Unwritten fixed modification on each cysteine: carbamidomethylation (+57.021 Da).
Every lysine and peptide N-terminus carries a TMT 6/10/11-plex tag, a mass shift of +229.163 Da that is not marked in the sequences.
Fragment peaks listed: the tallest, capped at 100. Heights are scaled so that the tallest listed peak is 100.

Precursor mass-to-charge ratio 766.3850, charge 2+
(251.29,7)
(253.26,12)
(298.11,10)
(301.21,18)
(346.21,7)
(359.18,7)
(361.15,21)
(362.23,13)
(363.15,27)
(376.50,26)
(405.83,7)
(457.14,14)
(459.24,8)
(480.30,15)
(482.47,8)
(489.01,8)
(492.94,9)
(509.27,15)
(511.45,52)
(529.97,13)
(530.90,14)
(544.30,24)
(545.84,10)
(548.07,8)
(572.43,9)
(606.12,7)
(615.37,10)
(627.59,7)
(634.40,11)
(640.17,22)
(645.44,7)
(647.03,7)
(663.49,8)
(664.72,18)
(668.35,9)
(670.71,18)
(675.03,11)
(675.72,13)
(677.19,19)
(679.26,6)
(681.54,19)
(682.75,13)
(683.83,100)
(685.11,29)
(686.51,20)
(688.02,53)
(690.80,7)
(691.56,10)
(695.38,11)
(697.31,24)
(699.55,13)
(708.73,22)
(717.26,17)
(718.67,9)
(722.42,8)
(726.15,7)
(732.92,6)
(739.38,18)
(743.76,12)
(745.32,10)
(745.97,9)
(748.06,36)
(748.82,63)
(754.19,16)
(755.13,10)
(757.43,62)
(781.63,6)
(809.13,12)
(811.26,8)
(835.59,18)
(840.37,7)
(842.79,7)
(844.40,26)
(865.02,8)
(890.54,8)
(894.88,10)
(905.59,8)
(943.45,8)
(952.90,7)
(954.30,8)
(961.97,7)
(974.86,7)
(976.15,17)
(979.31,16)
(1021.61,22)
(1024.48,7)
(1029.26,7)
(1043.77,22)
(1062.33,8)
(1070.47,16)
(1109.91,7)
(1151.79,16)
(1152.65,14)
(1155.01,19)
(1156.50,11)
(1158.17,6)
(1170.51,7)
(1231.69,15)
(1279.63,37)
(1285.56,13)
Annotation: 253.26 y2, 688.02 y5, 1021.61 y7, 1231.69 y9, 301.21 b1, 511.45 b3, 697.31 b4, 844.40 b5, 1279.63 b8, 363.15 y3-H2O, 679.26 b4-H2O, 757.43 parent-H2O(2+)
ID: APLWFCFQSF, 99%
Chemical formula: C73[13C]4H103N14[15N]O16S; Error: +1.4 ppm; Backbone bonds with an ion: 5 of 9; Protein match: Uncharacterized protein (PAPYR_1468, A0ABQ8UW69); Protein positions: 798-807; Protein's organism: Paratrimastix pyriformis; Neutral mass: 1530.755 Da; Cleavage: one end was not made by the enzyme; Order taken from the database: P2-L3, C6-Q8, S9-F10

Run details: In terms of species, the sample is from Paratrimastix pyriformis. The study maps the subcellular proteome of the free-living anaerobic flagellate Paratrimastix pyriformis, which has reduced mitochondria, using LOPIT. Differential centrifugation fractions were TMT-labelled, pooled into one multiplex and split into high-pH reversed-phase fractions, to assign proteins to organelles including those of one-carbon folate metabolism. Sample conditions: material: cells; tmt channels: differential centrifugation subcellular fractions (LOPIT). Digestion was done with trypsin. Fragmentation: CID; instrument: Orbitrap Fusion. Fragments were measured at unit resolution, so match them within 0.5 m/z.